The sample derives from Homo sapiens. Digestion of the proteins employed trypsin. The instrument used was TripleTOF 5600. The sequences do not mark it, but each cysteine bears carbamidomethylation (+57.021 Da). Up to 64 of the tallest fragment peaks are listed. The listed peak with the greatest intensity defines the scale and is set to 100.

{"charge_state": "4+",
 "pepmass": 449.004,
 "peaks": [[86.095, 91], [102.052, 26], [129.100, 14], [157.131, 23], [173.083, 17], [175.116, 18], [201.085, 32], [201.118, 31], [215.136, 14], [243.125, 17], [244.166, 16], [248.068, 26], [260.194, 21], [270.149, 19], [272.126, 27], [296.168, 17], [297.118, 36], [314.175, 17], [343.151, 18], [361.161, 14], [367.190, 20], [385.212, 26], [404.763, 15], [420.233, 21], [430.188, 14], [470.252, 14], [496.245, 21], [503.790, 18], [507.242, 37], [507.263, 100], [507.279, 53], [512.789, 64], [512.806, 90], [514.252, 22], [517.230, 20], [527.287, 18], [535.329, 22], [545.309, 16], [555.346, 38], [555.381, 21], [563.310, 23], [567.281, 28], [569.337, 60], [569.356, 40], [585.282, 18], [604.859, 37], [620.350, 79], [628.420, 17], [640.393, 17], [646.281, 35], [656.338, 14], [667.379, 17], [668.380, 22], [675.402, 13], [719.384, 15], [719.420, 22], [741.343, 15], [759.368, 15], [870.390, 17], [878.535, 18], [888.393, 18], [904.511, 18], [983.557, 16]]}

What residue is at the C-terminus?
R (arginine).

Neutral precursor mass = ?
By the relation M = (m/z − 1.00728) × 4, M is 1791.987 Da.

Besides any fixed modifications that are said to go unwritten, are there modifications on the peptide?
Negative.

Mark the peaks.
m/z 175.12: y1+
m/z 404.76: y7++
m/z 512.81: y9++
m/z 569.34: y10++
m/z 604.86: y11++
m/z 201.09: b2+
m/z 314.18: b3+
m/z 385.21: b4+
m/z 514.25: b5+
m/z 585.28: b6+
m/z 878.54: y8-NH3+
m/z 503.79: y9-H2O++
m/z 496.25: b5-H2O+
m/z 567.28: b6-H2O+
m/z 272.13: int(AEA)
m/z 86.10: imm. L/I

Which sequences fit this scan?
EALAEAALESPRPALVR, 0.99

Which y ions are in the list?
y1, y7, y9, y10 and y11.

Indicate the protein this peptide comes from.
Na(+)/H(+) exchange regulatory cofactor NHE-RF1 (NHERF1, O14745), residues 271 to 287.

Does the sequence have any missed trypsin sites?
The peptide contains none.

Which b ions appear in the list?
b2, b3, b4, b5 and b6.